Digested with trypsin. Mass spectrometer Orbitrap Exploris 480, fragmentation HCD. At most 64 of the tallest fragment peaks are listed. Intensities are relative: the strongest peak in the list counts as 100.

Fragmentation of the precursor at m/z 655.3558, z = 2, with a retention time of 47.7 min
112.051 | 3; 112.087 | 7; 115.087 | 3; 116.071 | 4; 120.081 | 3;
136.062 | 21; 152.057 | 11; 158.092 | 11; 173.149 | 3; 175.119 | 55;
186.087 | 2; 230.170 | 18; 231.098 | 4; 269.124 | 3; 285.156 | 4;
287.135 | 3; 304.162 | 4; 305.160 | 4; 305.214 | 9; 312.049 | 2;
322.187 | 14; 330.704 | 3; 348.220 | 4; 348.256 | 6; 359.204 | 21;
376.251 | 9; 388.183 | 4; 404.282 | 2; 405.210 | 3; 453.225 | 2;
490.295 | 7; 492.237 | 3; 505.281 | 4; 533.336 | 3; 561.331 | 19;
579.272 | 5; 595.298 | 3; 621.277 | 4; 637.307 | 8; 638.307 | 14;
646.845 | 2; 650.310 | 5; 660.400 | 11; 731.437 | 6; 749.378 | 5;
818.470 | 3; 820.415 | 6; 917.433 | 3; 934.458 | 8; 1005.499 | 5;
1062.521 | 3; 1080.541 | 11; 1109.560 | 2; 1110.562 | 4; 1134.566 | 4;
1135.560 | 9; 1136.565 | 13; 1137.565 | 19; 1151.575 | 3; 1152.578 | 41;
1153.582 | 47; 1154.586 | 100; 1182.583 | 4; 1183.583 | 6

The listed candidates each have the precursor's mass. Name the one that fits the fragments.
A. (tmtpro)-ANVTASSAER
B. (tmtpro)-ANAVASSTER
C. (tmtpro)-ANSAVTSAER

(tmtpro)-ANAVASSTER, candidate B. Matched ions (b and y): 6 for A, 15 for B and 6 for C.

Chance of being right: 99%
Peak annotations: 112.087 -> immonium R-NH3; 158.092 -> y1-NH3; 175.119 -> y1; 285.156 -> int. NAV; 287.135 -> y2-NH3; 304.162 -> y2; 305.214 -> whole tag; 348.256 -> a1; 376.251 -> b1; 388.183 -> y3-NH3; 405.210 -> y3; 490.295 -> b2; 492.237 -> y4; 533.336 -> a3; 561.331 -> b3; 579.272 -> y5; 646.845 -> prec-NH3^2+; 650.310 -> y6; 660.400 -> b4; 731.437 -> b5; 749.378 -> y7; 818.470 -> b6; 820.415 -> y8; 917.433 -> y9-NH3; 934.458 -> y9